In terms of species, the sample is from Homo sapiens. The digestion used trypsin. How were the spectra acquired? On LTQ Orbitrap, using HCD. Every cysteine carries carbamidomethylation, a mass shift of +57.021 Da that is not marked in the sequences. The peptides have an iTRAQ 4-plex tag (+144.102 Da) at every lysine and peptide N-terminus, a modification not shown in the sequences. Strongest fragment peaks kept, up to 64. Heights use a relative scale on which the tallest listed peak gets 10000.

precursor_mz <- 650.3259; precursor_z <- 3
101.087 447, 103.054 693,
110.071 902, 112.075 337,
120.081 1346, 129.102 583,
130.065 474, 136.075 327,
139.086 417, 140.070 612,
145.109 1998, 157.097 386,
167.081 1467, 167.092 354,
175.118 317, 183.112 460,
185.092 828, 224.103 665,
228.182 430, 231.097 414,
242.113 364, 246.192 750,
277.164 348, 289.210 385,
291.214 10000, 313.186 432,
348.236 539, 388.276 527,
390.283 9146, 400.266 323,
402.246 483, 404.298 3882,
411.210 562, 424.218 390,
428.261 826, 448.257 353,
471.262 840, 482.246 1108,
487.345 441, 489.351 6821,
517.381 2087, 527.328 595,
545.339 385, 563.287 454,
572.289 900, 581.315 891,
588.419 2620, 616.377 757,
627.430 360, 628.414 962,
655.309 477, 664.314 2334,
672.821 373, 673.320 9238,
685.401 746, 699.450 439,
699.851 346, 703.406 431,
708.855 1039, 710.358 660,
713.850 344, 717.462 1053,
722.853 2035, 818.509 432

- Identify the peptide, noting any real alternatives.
  EHAVEGDCDFQLLK
Match confidence: 0.99

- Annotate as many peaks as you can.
  immonium H at 110.071; immonium F at 120.081; tag ion at 145.109; y1 at 291.214; y2 at 404.298; b2 at 411.210; b3 at 482.246; y3 at 517.381; b4 at 581.315; y4-H2O at 627.430; y4-NH3 at 628.414; b5 at 710.358

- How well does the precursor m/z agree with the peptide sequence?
  Theory gives m/z 650.3274; the error is then -2.3 ppm.

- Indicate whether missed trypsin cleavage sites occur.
  No, none.

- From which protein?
  Alpha-2-HS-glycoprotein (AHSG, P02765), residues 107 to 120.